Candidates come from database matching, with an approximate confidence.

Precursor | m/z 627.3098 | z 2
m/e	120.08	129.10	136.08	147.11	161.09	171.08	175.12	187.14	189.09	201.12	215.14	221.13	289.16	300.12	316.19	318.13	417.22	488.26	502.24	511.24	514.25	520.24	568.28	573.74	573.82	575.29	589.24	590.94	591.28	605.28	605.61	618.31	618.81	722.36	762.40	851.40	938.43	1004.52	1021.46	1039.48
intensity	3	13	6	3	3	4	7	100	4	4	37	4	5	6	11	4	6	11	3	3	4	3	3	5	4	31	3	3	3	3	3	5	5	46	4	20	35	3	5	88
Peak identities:
* 187.14 = a2
* 1039.48 = y9
* 722.36 = y6
* 215.14 = b2
* 938.43 = y8
* 575.29 = y5
* 851.40 = y7
* 488.26 = y4
* 316.19 = b3
* 175.12 = y1
* 417.22 = y3
* 300.12 = TSE-18 internal
* 618.81 = precursor-18^2+ isotope
* 618.31 = precursor-18^2+
* 289.16 = y2
* 171.08 = TS-18 internal
* 318.13 = TSE internal
* 514.25 = b5-18
* 189.09 = TS internal
* 120.08 = Imm-F
* 161.09 = TS-28 internal
* 520.24 = y9^2+
* 511.24 = y9-18^2+
Proposed sequence: TITSEFSAQNR [99%]
Modified residues: none; Monoisotopic mass: 1252.6048 Da; Bond coverage: 9 of 10; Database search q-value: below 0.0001; Measured neutral mass: 1252.605 Da; Order taken from the database: T1-I2

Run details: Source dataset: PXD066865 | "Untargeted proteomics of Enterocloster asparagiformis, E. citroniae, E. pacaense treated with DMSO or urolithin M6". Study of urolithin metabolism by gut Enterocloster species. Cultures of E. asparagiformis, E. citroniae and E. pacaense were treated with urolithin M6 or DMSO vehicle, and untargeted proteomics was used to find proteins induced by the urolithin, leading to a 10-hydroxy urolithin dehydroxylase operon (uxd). Conditions of this sample: material: cell lysate; treatment: vehicle (DMSO); time: 4 h. Digested with trypsin. Data acquired on Orbitrap Fusion.